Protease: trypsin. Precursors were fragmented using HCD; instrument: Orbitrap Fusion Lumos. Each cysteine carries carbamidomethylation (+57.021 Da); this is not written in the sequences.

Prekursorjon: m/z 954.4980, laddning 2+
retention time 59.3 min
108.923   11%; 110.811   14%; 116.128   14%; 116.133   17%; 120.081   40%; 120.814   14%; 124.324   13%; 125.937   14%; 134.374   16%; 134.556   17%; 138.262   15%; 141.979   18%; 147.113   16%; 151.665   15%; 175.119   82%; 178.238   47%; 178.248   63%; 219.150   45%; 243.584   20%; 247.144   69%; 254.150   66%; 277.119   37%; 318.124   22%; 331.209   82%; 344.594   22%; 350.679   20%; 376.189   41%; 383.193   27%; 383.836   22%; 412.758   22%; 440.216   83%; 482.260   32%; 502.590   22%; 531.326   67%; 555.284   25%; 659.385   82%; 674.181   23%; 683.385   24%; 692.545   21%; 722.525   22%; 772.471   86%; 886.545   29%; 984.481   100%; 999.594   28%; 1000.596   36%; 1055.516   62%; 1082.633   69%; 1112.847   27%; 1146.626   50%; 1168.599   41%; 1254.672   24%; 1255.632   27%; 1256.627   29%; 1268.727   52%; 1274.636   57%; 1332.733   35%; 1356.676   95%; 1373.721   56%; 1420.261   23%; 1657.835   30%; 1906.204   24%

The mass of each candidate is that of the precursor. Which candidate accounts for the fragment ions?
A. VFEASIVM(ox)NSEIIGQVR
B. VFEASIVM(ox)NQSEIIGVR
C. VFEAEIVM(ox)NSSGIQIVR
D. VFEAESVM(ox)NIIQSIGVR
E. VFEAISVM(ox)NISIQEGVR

D fits best. Matches among the b and y ions: 3 for A, 4 for B, 5 for C, 10 for D and 4 for E.

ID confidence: very high
Identified fragments: 175.119 (y1+) | 331.209 (y3+) | 531.326 (y5+) | 659.385 (y6+) | 772.471 (y7+) | 999.594 (y9+) | 1146.626 (y10+) | 1332.733 (y12+) | 247.144 (b2+) | 376.189 (b3+) | 1082.633 (y10-CH4SO+) | 1268.727 (y12-CH4SO+) | 219.150 (a2+) | 120.081 (F immonium)